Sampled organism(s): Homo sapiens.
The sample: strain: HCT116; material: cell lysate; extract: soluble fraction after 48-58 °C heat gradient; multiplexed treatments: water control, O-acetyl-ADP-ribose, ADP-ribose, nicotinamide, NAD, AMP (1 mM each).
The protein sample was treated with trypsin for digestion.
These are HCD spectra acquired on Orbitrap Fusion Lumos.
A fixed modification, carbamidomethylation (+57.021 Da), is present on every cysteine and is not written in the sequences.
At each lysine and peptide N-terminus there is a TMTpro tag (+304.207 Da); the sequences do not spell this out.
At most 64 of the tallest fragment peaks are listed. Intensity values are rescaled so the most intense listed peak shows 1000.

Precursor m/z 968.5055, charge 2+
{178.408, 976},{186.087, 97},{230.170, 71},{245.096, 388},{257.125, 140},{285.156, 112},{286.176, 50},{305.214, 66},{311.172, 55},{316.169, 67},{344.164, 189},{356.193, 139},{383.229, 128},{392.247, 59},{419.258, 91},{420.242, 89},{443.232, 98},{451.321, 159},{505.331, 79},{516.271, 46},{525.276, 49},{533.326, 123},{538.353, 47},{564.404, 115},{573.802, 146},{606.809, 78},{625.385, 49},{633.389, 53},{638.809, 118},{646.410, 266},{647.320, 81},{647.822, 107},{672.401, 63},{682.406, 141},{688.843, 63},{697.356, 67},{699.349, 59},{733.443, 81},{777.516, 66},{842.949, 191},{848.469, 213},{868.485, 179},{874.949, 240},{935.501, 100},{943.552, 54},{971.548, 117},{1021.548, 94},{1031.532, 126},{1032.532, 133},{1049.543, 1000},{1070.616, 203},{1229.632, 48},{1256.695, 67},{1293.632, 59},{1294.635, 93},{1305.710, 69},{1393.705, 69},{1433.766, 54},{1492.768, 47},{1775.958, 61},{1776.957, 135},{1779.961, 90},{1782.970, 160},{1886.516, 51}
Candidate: DLISDSNPM[Oxidation]VVANAVA (prob. 0.99)
Modified residues: oxidation on M9
Formula: C76[13C]7H139N19[15N]2O29S
Calculated monoisotopic mass: 1934.9944 Da
Explained intensity: 39%
Cleavages seen: 8 of 15
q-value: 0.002
From protein: AP-1 complex subunit beta-1 (AP1B1, Q10567)
Protein positions: 167-182
Protein's organism: Homo sapiens
Precursor neutral mass: 1934.996 Da
Peptide ends: one end was not made by the enzyme
Residues the ladder does not order: P8-M9, V10-A16
Labelled peaks: 257.125 int ANA; 285.156 int VAN; 305.214 cleaved tag; 344.164 int PM[Oxidation]V; 356.193 y(4)-H2O+; 392.247 a(1)+; 420.242 b(1)+; 443.232 int PM[Oxidation]VV; 505.331 a(2)+; 533.326 b(2)+; 646.410 b(3)+; 733.443 b(4)+; 848.469 b(5)+; 935.501 b(6)+; 1021.548 a(7)+; 1031.532 b(7)-H2O+; 1032.532 b(7)-H2O+ isotope; 1049.543 b(7)+; 1229.632 b(9)-CH4SO+; 1293.632 b(9)+; 1294.635 b(9)+ isotope